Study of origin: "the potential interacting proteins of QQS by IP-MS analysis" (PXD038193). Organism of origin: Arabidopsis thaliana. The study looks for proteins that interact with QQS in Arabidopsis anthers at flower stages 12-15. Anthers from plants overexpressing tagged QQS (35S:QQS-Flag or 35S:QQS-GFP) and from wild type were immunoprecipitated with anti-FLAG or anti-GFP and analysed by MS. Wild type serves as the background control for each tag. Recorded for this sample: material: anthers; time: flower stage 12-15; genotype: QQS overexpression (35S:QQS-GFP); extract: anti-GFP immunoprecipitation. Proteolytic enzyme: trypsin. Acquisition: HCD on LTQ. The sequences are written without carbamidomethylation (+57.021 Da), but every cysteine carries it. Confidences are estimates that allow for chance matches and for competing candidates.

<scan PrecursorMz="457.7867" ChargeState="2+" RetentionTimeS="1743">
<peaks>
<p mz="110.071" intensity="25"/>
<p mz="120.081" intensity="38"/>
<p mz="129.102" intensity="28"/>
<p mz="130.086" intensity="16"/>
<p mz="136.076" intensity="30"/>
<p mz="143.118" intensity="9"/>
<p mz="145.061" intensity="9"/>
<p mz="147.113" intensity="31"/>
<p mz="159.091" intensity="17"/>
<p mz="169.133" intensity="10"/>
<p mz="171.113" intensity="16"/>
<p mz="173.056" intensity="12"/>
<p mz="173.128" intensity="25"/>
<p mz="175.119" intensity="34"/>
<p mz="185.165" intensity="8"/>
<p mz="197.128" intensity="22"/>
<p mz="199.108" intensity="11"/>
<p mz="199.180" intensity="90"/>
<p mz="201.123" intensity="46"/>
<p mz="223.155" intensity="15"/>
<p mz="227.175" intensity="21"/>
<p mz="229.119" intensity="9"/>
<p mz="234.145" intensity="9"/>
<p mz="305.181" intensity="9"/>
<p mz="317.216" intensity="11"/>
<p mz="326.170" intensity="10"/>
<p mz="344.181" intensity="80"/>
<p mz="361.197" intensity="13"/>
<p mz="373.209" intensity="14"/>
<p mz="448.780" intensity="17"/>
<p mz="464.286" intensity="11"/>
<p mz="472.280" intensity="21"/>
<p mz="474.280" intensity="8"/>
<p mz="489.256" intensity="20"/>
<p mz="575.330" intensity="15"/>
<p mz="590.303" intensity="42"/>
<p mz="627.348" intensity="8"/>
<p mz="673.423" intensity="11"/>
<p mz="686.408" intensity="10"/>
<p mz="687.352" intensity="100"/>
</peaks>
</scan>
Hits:
1. QLAALLASK (confidence 90%)
Modifications: none
Theoretical neutral mass: 913.5597 Da
Matched intensity: 18%
Backbone bonds with an ion: 4 of 8
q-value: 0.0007
Precursor neutral mass: 913.559 Da
What each peak is: 201.123 (y4-NH3 2+), 147.113 (y1), 129.102 (y1-H2O), 448.780 (p-H2O 2+), 130.086 (y1-NH3), 673.423 (y7), 234.145 (y2), 305.181 (y3)